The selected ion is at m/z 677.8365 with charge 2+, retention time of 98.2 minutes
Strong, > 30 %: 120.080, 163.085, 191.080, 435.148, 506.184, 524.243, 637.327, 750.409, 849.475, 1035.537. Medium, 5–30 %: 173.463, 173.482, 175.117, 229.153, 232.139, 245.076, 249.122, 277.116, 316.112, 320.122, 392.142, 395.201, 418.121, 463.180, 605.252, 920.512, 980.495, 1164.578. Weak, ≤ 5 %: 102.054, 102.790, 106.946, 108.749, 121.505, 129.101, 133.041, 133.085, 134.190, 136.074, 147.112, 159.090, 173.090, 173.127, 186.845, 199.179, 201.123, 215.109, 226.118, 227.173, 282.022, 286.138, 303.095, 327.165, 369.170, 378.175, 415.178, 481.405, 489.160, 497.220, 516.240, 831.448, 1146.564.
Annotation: y1 at 175.117; y2 at 232.139; y3 at 395.201; y4 at 524.243; y5 at 637.327; y6 at 750.409; y7 at 849.475; y8 at 920.512; y9 at 1035.537; y10 at 1164.578; b1 at 191.080; b2 at 320.122; b3 at 435.148; b4 at 506.184; b5 at 605.252; y2-NH3 at 215.109; y3-NH3 at 378.175; y10-H2O at 1146.564; a1 at 163.085; int. LL-CO at 199.179; int. LL at 227.173; int. ED at 245.076; int. DAV at 286.138; int. EDA at 316.112; int. EDAV at 415.178; imm E at 102.054; imm F at 120.080; imm Y at 136.074
Interpretation: (+43.01)-FEDAVLLEYGR
Confidence in the match: strong, 90%
PTMs: carbamylation on the N-terminus; Mass error: +1.5 ppm; Intensity explained: 78%; Bond coverage: 10 of 10; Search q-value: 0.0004; Precursor neutral mass: 1353.658 Da; Residues the ladder does not order: none

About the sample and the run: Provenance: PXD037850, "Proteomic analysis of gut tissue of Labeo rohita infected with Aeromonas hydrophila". This one is from Labeo rohita. Proteomic comparison of intestine tissue of Labeo rohita (rohu) infected with Aeromonas hydrophila versus PBS-injected controls, sampled 48 hours after challenge. Label-free discovery proteomics on four pooled samples per group, with targeted SRM validation. Sample details: material: intestine tissue; treatment: vehicle (PBS injection); time: 48 hours post infection. The digesting enzyme was trypsin. The instrument was Orbitrap Fusion, and the fragmentation method was HCD.